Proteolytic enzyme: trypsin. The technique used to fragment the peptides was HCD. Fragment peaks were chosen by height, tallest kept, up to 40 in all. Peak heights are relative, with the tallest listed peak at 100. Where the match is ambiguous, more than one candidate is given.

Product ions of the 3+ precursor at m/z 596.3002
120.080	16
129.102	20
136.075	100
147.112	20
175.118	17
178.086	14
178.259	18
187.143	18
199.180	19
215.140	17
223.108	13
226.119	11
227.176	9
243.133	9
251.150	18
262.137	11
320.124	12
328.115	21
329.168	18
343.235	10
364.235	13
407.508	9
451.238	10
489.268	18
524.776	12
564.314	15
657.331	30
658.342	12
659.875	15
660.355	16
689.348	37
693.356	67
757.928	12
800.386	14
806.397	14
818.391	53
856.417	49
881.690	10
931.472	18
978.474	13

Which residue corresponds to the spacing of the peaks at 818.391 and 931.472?
The difference is 113.081, which corresponds to leucine or isoleucine (L/I), residue mass 113.084.

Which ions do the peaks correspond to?
136.075 = imm(Y) | 693.356 = b6 | 818.391 = y7 | 856.417 = b7 | 689.348 = y6 | 147.112 = y1 | 129.102 = y1-H2O | 199.180 = LI-CO internal | 489.268 = y4 | 251.150 = b2 | 931.472 = y8 | 215.140 = LE-CO internal | 564.314 = b5 | 800.386 = y7-H2O | 364.235 = b3 | 262.137 = y2 | 227.176 = LI internal | 243.133 = LE internal

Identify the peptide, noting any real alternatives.
HLIAEEYLEAENLDK
Confidence in the match: firm
Alternatives: none close